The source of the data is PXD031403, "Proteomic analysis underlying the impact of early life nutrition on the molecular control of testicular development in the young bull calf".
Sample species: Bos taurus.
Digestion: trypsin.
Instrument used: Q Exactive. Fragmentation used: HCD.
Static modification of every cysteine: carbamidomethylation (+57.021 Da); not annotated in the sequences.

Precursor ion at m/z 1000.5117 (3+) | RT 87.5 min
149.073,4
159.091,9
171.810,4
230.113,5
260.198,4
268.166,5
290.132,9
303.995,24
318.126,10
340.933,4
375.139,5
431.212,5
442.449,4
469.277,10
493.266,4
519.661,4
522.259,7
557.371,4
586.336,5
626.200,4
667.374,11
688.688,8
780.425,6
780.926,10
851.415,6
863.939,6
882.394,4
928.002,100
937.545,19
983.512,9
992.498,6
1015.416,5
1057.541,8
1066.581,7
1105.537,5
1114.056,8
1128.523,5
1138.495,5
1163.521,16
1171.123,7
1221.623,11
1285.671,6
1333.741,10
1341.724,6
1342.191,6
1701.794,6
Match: WMLQTLNEEPPTPEPAVEPPRTPELK, probability 90%
PTMs: none
Matched intensity: 61%
Bonds covered: 9 of 25
Organism: Bos taurus
Precursor neutral mass: 2998.513 Da
Residues the ladder does not order: W1-M2, Q4-L6, N7-E9, P10-T12, P13-E14, P15-V17, P19-E24, L25-K26
Matched peaks: 260.198 = y2 +LK; 937.545 = y8; 469.277 = y8²⁺; 1066.581 = y9 +E; 1333.741 = y12 +PAV; 667.374 = y12²⁺; 780.425 = y14²⁺ +PE; 928.002 = y17²⁺ +PPT; 1114.056 = y20²⁺ +NEE; 1341.724 = y24²⁺; 318.126 = b2 +WM; 431.212 = b3 +L; 983.512 = y18-H2O²⁺; 1105.537 = y20-NH3²⁺; 1128.523 = b9-NH3; 290.132 = a2; 230.113 = internal QT; 268.166 = internal PAV; 522.259 = internal PPTPE; 159.091 = immonium W; 780.926 = y14²⁺ 13C